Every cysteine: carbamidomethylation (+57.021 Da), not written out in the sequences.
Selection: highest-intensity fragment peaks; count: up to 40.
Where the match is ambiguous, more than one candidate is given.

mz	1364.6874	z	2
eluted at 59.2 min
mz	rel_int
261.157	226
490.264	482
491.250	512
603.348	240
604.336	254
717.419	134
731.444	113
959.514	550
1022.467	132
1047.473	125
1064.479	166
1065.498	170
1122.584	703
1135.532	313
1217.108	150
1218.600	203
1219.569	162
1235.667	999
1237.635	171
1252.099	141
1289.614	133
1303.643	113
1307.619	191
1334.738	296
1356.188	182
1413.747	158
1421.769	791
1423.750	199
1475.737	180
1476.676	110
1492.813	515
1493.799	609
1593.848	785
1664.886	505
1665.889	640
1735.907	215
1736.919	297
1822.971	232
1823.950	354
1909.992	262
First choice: LIAYN(deam)DQSSAATASVLYNQLITQ(deam)NK
Conf.: weak, 45%
Alternatives: LIAYNDQ(deam)SSAATASVLYNQLITQ(deam)NK (weak, 40%); anything else (very weak, 15%)
Protein match: Leucine-specific-binding protein (livK, A0A0D8FQH3)
Taxon: Ferrimicrobium acidiphilum
Peak annotations (best match): y2 +NK (261.157), y4 +TQ(deam) (491.250), y5 +I (604.336), y6 +L (717.419), y8 +NQ (959.514), y9 +Y (1122.584), y10 +L (1235.667), y11 +V (1334.738), y12 +S (1421.769), y13 +A (1492.813), y14 +T (1593.848), y15 +A (1664.886), y16 +A (1735.907), y17 +S (1822.971), y18 +S (1909.992), b10 (1064.479), b11 +A (1135.532), b13 +TA (1307.619), b10-NH3 (1047.473), b12-NH3 (1219.569), b13-H2O (1289.614), b15-NH3 (1476.676), precursor-NH3++ (1356.188), y15 iso1 (1665.889), y16 iso1 (1736.919)

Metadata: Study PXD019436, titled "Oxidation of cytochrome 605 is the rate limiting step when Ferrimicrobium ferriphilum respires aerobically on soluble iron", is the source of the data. The sample analysed here came from Ferrimicrobium acidiphilum DSM 19497. Sample conditions: strain: DSM 19497; material: cells. The digesting enzyme was trypsin. Mass spectrometer Orbitrap Fusion, fragmentation HCD.